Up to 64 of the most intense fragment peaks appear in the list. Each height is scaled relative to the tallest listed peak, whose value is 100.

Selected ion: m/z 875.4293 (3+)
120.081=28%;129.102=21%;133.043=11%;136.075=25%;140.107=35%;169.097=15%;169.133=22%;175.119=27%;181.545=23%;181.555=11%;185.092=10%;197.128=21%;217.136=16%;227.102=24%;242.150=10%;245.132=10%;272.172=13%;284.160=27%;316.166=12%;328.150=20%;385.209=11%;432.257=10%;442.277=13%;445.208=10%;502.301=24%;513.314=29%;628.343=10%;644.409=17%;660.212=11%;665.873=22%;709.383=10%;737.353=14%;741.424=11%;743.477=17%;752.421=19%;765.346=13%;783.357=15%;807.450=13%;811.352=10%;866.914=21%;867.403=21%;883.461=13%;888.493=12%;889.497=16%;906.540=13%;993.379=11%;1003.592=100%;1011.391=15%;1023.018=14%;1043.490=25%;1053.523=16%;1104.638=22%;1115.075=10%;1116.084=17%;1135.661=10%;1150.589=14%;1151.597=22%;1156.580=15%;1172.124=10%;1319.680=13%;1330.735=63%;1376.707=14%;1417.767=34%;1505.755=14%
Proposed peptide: ESMC[+57.0215]STPAFPVSPETPYVK[+56.0262]TALR, 0.40; other, 0.60
Precursor neutral mass: 2623.266 Da
Matched peaks:
* 175.119 = y1 +R
* 644.409 = y5
* 743.477 = y6 +V
* 906.540 = y7 +Y
* 1003.592 = y8 +P
* 502.301 = y8^2
* 1104.638 = y9 +T
* 1330.735 = y11 +PE
* 665.873 = y11^2
* 1417.767 = y12 +S
* 709.383 = y12^2
* 807.450 = y14^2 +PV
* 1011.391 = b9
* 442.277 = y4-H2O
* 993.379 = b9-H2O
* 284.160 = internal PVS
* 316.166 = internal PAF
* 328.150 = internal PET
* 120.081 = imm. F
* 133.043 = imm. C(cam)
* 136.075 = imm. Y

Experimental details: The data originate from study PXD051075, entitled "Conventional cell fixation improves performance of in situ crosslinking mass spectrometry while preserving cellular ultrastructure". The study covers Escherichia coli and Homo sapiens. Sample conditions: strain: A549; material: cells; treatment: 4% formaldehyde fixation; dose: 1 mM labeling reagent; time: 30 min labeling; medium: Ham's F-12K with 10% FBS. The digestion used trypsin. Instrument: Orbitrap Eclipse; fragmentation: HCD.